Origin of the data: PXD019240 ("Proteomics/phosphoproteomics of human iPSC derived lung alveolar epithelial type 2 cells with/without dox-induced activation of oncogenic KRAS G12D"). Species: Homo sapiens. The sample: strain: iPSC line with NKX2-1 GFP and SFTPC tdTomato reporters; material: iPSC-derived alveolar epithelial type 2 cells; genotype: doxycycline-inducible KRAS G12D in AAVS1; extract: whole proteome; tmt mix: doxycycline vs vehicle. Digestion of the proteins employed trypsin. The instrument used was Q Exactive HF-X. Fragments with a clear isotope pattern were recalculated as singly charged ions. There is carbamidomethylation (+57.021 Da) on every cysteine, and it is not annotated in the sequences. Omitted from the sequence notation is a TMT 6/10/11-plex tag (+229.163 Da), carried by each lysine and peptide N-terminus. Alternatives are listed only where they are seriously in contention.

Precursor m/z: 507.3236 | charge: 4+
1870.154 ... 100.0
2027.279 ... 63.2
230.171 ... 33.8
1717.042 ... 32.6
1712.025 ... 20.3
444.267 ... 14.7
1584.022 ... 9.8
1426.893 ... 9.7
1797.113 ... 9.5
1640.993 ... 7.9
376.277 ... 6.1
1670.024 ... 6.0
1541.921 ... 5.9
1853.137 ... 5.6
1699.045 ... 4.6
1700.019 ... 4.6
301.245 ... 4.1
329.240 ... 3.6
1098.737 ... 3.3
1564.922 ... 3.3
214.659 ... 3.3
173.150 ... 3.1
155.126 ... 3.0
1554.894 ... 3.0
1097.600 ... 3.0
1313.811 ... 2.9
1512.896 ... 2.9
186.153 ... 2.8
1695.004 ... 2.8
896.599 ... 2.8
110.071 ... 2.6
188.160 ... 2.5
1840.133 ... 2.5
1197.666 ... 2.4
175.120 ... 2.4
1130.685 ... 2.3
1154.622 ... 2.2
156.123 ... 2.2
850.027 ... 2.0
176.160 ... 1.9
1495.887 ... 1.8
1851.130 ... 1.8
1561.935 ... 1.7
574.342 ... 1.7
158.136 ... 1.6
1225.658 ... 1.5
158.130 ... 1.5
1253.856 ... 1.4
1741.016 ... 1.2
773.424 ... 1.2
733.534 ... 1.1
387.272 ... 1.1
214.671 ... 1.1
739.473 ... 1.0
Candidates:
#1 VDLSEKYKK (0.90)
Modifications: only the fixed ones | Theoretical neutral mass: 2025.2646 Da | Mass error: +0.4 ppm | Intensity explained: 17% | Bonds covered: 6 of 8 | Protein: Matrin-3 (MATR3, P43243) | Location: 566-574 | Precursor neutral mass: 2025.265 Da
Peak assignments:
- tag ion, 230.171
- a1, 301.245
- b1, 329.240
- y1, 376.277
- b2, 444.267
- y2, 733.534
- b5, 773.424
- y3, 896.599
- b6, 1130.685
- y4, 1253.856